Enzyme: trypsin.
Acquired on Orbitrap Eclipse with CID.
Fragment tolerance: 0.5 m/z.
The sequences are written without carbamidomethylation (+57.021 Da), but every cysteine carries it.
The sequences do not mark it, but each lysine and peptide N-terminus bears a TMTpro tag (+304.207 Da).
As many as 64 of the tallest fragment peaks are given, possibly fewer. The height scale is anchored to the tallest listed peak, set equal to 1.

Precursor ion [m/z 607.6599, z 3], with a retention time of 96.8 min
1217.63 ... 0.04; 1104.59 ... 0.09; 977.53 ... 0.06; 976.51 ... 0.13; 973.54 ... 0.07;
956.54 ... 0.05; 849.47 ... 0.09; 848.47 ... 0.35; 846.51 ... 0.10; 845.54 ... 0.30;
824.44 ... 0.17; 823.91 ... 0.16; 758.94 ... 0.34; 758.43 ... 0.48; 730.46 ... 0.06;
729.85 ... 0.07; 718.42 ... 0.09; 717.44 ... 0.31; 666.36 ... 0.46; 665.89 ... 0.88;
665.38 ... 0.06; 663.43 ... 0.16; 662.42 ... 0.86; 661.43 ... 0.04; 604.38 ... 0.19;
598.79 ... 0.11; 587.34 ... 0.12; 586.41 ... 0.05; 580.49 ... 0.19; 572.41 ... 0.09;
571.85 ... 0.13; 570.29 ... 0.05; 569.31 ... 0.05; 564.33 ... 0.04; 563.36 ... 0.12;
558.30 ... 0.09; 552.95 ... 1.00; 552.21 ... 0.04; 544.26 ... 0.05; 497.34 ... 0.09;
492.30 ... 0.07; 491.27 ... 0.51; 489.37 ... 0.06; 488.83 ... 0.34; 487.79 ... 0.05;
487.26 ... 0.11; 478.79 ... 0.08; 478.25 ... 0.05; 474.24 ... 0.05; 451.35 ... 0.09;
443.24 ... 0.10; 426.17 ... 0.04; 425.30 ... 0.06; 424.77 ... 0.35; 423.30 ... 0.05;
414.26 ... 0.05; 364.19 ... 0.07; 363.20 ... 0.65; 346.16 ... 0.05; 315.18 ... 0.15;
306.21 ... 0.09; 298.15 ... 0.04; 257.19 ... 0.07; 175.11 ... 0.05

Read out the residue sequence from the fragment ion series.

Precursor m/z 607.6599 at 3+ works out to 1819.958 Da neutral mass.

Stepping through the y ions from the C-terminus, beginning from water plus a proton (19.018):
y1 175.11: +156.09 = R
y2 306.21: +131.10 = M
y3 363.20: +56.99 = G
y4 491.27: +128.07 = Q
y5 604.38: +113.11 = L/I
y6 717.44: +113.06 = L/I
y7 845.54: +128.10 = Q
y8 973.54: +128.00 = Q
MH+ - last y ion: 847.43 = an unassigned stretch

Start at 1.007 (a proton) and follow the b series from the N-terminus:
b2 563.36: +562.35 = perhaps E + E, after taking off the terminal +304.21
b3 662.42: +99.06 = V
b4 848.47: +186.05 = W
b5 976.51: +128.04 = Q
b6 1104.59: +128.08 = Q
b7 1217.63: +113.04 = L/I

That gives <gap 562.35>VWQQLLQGMR; these steps do not settle the rest. Read L as L or I.

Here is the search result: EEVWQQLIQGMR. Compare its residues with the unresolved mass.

562.35 = [+304.2071]-EE (calculated 562.292)
Whole peptide: calculated 1819.958 Da, measured 1819.958.

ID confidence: almost certain, 99%
Peak identities:
m/z 175.11: y1
m/z 306.21: y2
m/z 363.20: y3
m/z 491.27: y4
m/z 604.38: y5
m/z 717.44: y6
m/z 845.54: y7
m/z 423.30: y7^2
m/z 973.54: y8
m/z 487.26: y8^2
m/z 580.49: y9^2
m/z 563.36: b2
m/z 662.42: b3
m/z 848.47: b4
m/z 424.77: b4^2
m/z 976.51: b5
m/z 488.83: b5^2
m/z 1104.59: b6
m/z 552.95: b6^2
m/z 1217.63: b7
m/z 665.89: b8^2
m/z 729.85: b9^2
m/z 758.43: b10^2
m/z 823.91: b11^2
m/z 346.16: y3-17
m/z 474.24: y4-17
m/z 586.41: y5-18
m/z 587.34: y5-17
m/z 956.54: y8-17
m/z 364.19: y3 M+1
m/z 492.30: y4 M+1
m/z 564.33: b2 M+1
m/z 663.43: b3 M+1
m/z 718.42: y6 M+1
m/z 846.51: y7 M+1
m/z 849.47: b4 M+1
m/z 977.53: b5 M+1